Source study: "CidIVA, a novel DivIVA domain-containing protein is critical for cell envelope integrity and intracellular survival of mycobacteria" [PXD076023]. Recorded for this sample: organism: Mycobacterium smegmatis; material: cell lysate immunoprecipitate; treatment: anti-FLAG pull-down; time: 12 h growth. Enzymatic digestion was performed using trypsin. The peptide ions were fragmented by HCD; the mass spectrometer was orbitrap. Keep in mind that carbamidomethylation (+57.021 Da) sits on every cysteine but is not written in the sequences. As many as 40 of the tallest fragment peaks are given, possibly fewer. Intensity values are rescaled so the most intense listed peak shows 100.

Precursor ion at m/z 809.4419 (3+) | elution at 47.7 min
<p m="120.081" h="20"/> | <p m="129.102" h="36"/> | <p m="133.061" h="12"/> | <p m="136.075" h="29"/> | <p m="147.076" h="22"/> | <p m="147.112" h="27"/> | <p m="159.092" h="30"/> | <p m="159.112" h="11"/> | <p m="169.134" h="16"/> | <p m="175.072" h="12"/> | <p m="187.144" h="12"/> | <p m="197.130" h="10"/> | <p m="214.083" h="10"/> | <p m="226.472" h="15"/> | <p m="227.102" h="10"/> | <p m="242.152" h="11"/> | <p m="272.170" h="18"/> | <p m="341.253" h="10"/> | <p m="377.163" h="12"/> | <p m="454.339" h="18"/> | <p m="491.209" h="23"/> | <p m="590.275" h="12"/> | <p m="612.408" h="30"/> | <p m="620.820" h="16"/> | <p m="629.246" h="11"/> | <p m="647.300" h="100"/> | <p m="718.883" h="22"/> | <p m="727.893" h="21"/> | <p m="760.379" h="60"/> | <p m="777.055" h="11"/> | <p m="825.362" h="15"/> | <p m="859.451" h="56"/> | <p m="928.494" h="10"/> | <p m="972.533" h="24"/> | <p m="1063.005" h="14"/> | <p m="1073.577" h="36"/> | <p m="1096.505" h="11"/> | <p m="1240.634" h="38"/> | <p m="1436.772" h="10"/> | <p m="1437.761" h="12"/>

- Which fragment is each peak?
  y1 +K (147.112), y3 +DD (377.163), y4 +N (491.209), y5 +V (590.275), y6 +G (647.300), y7 +L (760.379), y8 +V (859.451), y9 +I (972.533), y10 +T (1073.577), b3 +KVI (341.253), b4 +I (454.339), b6 +SA (612.408), b12 (1240.634), b12²⁺ (620.820), b14²⁺ +IT (727.893), y1-H2O (129.102), b14-H2O (1436.772), b14-NH3 (1437.761), b14-H2O²⁺ (718.883)

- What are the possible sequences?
  - KVIISAPATDEDITIVLGVNDDK (prob. 99%)

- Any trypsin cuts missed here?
  Missed sites: 1, after K1.

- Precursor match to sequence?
  Theoretical m/z 809.4390; mass error +3.6 ppm.

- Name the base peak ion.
  m/z 647.300, ion y6, the last 6 residues (GVNDDK), charge 1+.

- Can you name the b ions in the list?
  b3, b4, b6, b12 and b14.